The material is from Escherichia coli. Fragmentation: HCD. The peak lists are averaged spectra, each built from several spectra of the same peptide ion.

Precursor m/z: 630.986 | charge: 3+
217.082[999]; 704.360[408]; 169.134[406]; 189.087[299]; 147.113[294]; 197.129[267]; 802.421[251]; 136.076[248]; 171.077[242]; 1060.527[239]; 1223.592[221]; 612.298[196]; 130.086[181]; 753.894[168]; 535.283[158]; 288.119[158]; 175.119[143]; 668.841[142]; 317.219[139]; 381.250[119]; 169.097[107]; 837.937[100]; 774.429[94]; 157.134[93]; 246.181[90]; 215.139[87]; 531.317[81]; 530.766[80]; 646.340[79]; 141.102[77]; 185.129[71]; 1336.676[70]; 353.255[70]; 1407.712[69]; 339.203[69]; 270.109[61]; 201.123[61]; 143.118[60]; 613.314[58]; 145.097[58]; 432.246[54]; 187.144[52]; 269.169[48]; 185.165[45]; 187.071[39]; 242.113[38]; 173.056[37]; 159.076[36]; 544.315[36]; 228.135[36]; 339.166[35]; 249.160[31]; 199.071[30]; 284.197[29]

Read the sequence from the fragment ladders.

Given a precursor m/z of 630.986 and a charge of 3+, the neutral mass equals 1889.936 Da.

y ions, from the C-terminus, starting at water plus a proton (19.018):
y1 147.113: +128.095 = K
y2 246.181: +99.068 = V
y3 317.219: +71.038 = A
y4 432.246: +115.027 = D
y5 531.317: +99.071 = V
y6 646.340: +115.023 = D
y7 774.429: +128.089 = K
y(n) 1060.527: +286.098 = a stretch that the mass alone does not identify
y(n) 1223.592: +163.065 = Y
y(n) 1336.676: +113.084 = L/I
y(n) 1407.712: +71.036 = A
How far from the last y ion to MH+? 483.23 = a stretch that the mass alone does not identify

b series, read from the N-terminus, starting from a proton (1.007):
b2 217.082: +216.075 = a mass that would fit C + L/I, or D + T, or E + S
b3 288.119: +71.037 = A

From b 288.119, y 1407.712 and the neutral mass: 196.12 = a mass that would fit P + V

Result: {216.075}A{196.12}ALY{286.098}KDVDAVK, incomplete where a mass is shown. I and L are not distinguished.

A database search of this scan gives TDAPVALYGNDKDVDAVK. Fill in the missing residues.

TD weighs 216.075, for the gap of 216.075.
PV weighs 196.121, for the gap of 196.12.
GND weighs 286.091, for the gap of 286.098.
Total: 1889.937 Da calculated, 1889.936 Da from the precursor.

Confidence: firm, 99%
Fragment annotation: 130.09 is y1-NH3, 136.08 is immonium Y, 141.10 is AP-CO internal, 147.11 is y1, 157.13 is AL-CO internal, 159.08 is DA-CO internal, 169.10 is AP internal, 169.13 is PV-CO internal, 185.13 is AL internal, 187.07 is DA internal, 189.09 is a2, 197.13 is PV internal, 199.07 is b2-H2O, 217.08 is b2, 246.18 is y2, 270.11 is b3-H2O, 284.20 is VAL internal, 288.12 is b3, 317.22 is y3, 339.20 is APVA internal, 381.25 is PVAL internal, 432.25 is y4, 530.77 is y10^2+, 531.32 is y5, 535.28 is y15^3+, 544.32 is PVALY internal, 612.30 is y11^2+, 646.34 is y6, 668.84 is y12^2+, 704.36 is y13^2+, 753.89 is y14^2+, 774.43 is y7, 802.42 is y15^2+, 837.94 is y16^2+, 1060.53 is y10, 1223.59 is y11, 1336.68 is y12, 1407.71 is y13